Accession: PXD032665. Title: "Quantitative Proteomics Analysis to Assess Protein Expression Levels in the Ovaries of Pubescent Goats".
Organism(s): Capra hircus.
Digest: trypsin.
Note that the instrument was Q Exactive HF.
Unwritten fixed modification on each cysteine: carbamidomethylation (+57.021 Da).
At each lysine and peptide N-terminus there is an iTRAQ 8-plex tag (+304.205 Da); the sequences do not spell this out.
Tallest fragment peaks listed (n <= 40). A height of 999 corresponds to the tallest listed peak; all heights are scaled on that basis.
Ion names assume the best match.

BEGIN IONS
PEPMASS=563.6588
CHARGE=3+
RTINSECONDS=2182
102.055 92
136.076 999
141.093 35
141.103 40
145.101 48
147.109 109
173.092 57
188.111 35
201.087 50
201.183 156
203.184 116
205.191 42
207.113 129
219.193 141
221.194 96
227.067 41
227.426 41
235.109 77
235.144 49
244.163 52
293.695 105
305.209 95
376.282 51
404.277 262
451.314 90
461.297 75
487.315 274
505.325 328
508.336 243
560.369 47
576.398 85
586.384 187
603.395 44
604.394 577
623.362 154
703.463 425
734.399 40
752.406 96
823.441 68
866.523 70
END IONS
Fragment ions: [(451.314, "y1 +K"), (508.336, "y2 +G"), (623.362, "y3 +D"), (752.406, "y4 +E"), (823.441, "y5 +A"), (404.277, "b1 +V"), (505.325, "b2 +T"), (604.394, "b3 +V"), (703.463, "b4 +V"), (866.523, "b5 +Y"), (734.399, "y4-18"), (487.315, "b2-18"), (586.384, "b3-18"), (376.282, "a1"), (576.398, "a3"), (173.092, "internal AE-28"), (201.087, "internal AE"), (102.055, "Imm-E"), (136.076, "Imm-Y"), (305.209, "intact tag")]
Likeliest peptide: VTVVYAEDGK - high
Bonds covered: 9 of 9; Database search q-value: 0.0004; Observed mass: 1687.955 Da; Order not fixed by the main ion series: none